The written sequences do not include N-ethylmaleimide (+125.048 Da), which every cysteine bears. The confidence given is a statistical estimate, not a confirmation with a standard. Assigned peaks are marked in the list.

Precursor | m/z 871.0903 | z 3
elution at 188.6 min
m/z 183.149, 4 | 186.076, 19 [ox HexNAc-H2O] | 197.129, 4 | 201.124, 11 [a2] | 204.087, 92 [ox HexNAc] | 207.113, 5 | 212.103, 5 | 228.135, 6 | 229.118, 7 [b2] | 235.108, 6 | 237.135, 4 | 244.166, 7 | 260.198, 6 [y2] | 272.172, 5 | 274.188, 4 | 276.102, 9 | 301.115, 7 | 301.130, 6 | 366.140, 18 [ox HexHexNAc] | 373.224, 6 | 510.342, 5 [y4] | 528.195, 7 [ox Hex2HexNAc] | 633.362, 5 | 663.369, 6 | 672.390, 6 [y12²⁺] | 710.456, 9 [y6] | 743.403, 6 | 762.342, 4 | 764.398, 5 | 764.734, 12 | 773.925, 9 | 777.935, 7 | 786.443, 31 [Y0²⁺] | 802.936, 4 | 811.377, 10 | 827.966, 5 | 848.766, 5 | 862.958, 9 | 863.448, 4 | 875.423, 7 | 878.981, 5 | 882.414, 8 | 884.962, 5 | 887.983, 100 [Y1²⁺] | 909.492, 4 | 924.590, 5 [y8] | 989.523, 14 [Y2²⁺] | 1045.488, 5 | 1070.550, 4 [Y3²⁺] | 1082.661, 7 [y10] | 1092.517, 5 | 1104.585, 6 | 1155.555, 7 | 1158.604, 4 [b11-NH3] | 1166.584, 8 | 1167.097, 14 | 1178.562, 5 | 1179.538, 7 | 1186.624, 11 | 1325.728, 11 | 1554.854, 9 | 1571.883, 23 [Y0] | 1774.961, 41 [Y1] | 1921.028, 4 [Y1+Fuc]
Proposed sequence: DIFN(HexNAc2Hex3Fuc1)GTTLSILHLK via the M+1 peak
Confidence: very likely, 90%
Other contenders: nothing close
Modifications: an N-glycan of composition HexNAc2Hex3Fuc1 on N4; Formula: C112H184N20O50; Bond coverage: 6 of 13; Residues whose order the peaks leave open: D1-I2, F3-N4, G5-T6, T7-L8, S9-I10, L11-H12, L13-K14

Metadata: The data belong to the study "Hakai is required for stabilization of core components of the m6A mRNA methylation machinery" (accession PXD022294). Sample source (organism): Drosophila melanogaster. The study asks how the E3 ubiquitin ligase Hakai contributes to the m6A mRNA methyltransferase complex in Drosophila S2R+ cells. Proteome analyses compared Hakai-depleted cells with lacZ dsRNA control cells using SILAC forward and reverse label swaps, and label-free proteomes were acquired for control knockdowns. Sample conditions: strain: S2R+; material: cells; genotype: control knockdown (lacZ dsRNA). The protease used was trypsin. Data were collected with HCD fragmentation on Q Exactive Plus.